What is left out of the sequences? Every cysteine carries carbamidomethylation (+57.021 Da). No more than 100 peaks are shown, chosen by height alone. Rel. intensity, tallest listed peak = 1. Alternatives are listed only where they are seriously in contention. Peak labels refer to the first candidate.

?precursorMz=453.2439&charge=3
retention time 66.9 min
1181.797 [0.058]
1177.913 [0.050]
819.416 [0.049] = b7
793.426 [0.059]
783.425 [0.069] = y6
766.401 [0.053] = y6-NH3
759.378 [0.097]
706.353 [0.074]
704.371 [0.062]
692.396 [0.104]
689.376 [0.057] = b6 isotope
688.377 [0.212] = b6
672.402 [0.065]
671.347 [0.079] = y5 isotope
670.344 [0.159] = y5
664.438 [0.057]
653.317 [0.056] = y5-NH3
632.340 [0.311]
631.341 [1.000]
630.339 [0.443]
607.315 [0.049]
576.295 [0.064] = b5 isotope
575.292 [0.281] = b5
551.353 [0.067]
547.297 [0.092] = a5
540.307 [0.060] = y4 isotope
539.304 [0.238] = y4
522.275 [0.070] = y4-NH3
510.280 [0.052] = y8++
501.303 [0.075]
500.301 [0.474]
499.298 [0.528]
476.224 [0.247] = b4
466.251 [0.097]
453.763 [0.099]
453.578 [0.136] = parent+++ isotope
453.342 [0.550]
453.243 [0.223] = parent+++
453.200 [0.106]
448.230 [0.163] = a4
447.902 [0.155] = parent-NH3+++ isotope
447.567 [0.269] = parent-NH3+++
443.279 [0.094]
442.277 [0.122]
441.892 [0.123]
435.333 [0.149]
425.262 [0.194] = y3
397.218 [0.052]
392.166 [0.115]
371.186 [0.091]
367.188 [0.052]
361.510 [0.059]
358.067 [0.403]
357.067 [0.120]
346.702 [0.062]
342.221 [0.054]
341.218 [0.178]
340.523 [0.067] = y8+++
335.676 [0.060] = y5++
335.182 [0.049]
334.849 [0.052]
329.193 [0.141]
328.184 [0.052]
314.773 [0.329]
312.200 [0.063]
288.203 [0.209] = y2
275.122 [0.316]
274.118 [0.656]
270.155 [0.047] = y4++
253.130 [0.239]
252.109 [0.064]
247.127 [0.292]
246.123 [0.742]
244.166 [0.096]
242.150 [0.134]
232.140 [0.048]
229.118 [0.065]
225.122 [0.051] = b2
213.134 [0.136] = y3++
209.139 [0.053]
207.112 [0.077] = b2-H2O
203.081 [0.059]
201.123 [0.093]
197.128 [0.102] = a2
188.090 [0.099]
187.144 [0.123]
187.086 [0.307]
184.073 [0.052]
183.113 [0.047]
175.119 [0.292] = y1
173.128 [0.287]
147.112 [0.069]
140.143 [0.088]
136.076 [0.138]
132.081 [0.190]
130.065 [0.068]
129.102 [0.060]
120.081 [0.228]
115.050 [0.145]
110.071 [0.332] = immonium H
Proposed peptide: (-17.03)-QLNHVLMNHIR
ID confidence: 0.99
Modifications: cyclisation to pyroglutamate on the N-terminus
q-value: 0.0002
From protein: Dynamin protein dnm1 (A0A0F7SL65)
Position in protein: 290-300
Protein's organism: Phaffia rhodozyma

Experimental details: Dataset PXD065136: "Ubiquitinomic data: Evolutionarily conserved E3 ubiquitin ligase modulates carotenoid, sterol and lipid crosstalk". The sample was obtained from Phaffia rhodozyma. The sample: strain: CBS 6938; material: cells; time: 12 h culture; extract: K-ε-GG ubiquitin remnant peptide enrichment. The proteins were cleaved with trypsin. Mass spectrometer Q Exactive HF-X, fragmentation HCD.